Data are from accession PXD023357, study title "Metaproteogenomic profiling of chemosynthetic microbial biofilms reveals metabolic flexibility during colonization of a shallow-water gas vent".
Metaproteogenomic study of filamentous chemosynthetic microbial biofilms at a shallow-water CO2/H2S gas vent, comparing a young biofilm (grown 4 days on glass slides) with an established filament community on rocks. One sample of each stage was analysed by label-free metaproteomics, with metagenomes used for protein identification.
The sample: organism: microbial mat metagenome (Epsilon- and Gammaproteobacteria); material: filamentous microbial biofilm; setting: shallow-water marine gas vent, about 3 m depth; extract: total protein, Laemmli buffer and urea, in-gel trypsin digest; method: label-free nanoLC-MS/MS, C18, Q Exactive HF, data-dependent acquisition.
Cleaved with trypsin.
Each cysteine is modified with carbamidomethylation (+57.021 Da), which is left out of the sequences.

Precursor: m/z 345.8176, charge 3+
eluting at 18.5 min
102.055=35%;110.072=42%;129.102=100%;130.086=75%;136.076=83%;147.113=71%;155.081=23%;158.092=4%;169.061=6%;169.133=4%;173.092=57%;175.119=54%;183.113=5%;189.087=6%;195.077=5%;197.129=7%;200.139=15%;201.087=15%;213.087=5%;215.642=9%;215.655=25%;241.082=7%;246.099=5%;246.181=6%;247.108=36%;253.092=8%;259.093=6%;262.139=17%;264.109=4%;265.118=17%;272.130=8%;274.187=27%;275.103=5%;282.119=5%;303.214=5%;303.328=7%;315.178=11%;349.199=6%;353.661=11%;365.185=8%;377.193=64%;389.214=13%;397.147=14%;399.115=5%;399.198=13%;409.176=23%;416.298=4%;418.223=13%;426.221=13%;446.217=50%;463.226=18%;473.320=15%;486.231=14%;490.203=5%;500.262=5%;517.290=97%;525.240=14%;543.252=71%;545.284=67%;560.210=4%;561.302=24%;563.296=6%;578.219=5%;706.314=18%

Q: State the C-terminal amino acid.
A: Residue: lysine (K).

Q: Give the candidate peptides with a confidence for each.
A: AEEYGSHDK, 99%

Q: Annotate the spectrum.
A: {"imm. E": 102.055, "imm. H": 110.072, "y1-H2O": 129.102, "y1-NH3": 130.086, "imm. Y": 136.076, "y1": 147.113, "a2": 173.092, "b2": 201.087, "y2": 262.139, "GSH-H2O internal": 264.109, "y5²⁺": 272.130, "GSH internal": 282.119, "y6²⁺": 353.661, "GSHD internal": 397.147, "y3": 399.198, "y7-H2O²⁺": 409.176, "y4": 486.231, "y5-H2O": 525.240, "y5": 543.252, "y6": 706.314}

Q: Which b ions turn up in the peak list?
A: b2.

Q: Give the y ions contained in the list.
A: y1, y2, y3, y4, y5 and y6.

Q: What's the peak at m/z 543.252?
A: It is y5 at m/z 543.252: the last 5 residues (GSHDK), charge 1+.